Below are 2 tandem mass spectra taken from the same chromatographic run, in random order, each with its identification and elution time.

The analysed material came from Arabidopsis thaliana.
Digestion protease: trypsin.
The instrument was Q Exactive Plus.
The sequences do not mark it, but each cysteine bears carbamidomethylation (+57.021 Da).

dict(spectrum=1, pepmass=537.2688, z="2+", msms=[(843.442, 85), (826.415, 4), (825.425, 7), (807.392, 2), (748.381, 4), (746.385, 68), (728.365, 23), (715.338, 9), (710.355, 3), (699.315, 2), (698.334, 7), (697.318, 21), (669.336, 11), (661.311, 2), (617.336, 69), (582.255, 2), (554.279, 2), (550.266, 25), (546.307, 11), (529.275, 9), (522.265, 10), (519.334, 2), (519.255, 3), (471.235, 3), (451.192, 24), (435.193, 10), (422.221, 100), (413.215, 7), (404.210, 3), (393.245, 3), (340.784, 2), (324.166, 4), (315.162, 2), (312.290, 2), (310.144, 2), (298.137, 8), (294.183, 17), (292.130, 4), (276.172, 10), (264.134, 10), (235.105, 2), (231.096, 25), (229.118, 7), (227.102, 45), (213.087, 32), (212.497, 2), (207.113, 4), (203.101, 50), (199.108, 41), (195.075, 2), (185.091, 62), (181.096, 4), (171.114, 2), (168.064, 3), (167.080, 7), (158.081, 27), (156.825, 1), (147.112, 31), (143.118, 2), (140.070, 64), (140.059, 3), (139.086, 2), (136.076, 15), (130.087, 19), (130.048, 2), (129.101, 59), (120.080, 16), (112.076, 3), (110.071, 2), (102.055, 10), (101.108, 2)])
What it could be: {"ETPEAH[Oxidation]VFK": "probable"}
Labelled peaks: 101.108 = imm. K, 102.055 = a1, 110.071 = imm. H, 120.080 = imm. F, 129.101 = y1-H2O, 130.087 = y1-NH3, 147.112 = y1, 171.114 = internal TP-CO, 181.096 = internal TP-H2O, 199.108 = internal TP, 203.101 = a2, 213.087 = b2-H2O, 227.102 = internal PE, 231.096 = b2, 276.172 = y2-H2O, 294.183 = y2, 298.137 = internal PEA, 310.144 = b3-H2O, 324.166 = internal AH[Oxidation]V, 393.245 = y3, 413.215 = y7-H2O^2, 422.221 = y7^2, 451.192 = internal PEAH[Oxidation], 471.235 = internal AH[Oxidation]VF, 529.275 = y4-NH3, 546.307 = y4, 617.336 = y5, 728.365 = y6-H2O, 746.385 = y6, 825.425 = y7-H2O, 826.415 = y7-NH3, 843.442 = y7
tR = 20.2 min

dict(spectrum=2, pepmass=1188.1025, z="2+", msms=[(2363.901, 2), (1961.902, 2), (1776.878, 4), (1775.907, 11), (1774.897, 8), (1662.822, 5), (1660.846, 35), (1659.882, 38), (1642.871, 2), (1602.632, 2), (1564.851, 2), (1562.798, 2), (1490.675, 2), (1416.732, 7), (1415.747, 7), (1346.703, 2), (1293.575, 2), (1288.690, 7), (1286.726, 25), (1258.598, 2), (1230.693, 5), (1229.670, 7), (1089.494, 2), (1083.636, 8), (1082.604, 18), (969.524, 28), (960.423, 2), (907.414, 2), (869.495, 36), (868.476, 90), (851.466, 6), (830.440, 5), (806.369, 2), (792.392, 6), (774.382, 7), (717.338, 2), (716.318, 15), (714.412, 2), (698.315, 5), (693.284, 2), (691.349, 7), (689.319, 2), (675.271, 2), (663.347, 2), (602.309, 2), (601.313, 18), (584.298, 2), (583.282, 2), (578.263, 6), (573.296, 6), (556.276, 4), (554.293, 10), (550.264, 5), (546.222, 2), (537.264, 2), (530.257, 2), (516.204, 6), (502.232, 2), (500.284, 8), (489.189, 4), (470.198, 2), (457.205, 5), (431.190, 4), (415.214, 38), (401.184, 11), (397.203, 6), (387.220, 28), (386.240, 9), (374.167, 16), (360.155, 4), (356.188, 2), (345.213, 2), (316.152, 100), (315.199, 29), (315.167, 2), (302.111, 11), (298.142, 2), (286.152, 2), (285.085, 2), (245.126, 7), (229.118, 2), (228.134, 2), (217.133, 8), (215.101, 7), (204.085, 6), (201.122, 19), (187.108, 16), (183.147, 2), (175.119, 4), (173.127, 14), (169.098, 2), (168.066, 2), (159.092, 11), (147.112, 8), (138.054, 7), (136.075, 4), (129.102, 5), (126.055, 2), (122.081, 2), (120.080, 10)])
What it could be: {"SLDVWDPFEGFLTPGLTNAPAK": "secure"}
Labelled peaks: 120.080 = imm. F, 129.102 = y1-H2O, 147.112 = y1, 159.092 = imm. W, 169.098 = internal AP, 173.127 = a2, 187.108 = internal DV-CO, 201.122 = b2, 215.101 = internal DV, 217.133 = internal PF-CO, 229.118 = internal LD, 245.126 = internal PF, 286.152 = internal VW, 298.142 = b3-H2O, 302.111 = internal WD, 315.199 = y3, 316.152 = b3, 360.155 = internal DPF, 374.167 = internal PFE, 386.240 = y4, 387.220 = a4, 397.203 = b4-H2O, 415.214 = b4, 431.190 = internal PFEG, 500.284 = y5, 516.204 = internal DVWD, 554.293 = internal PGLTNA, 583.282 = b5-H2O, 584.298 = y6-NH3, 698.315 = b6-H2O, 714.412 = y7, 716.318 = b6, 830.440 = y16^2, 851.466 = y9-NH3, 868.476 = y9, 969.524 = y10, 1082.604 = y11, 1089.494 = b9, 1229.670 = y12, 1286.726 = y13, 1293.575 = b11, 1415.747 = y14, 1562.798 = y15, 1642.871 = y16-NH3, 1659.882 = y16, 1774.897 = b16, 1775.907 = b16 M+1
tR = 75.0 min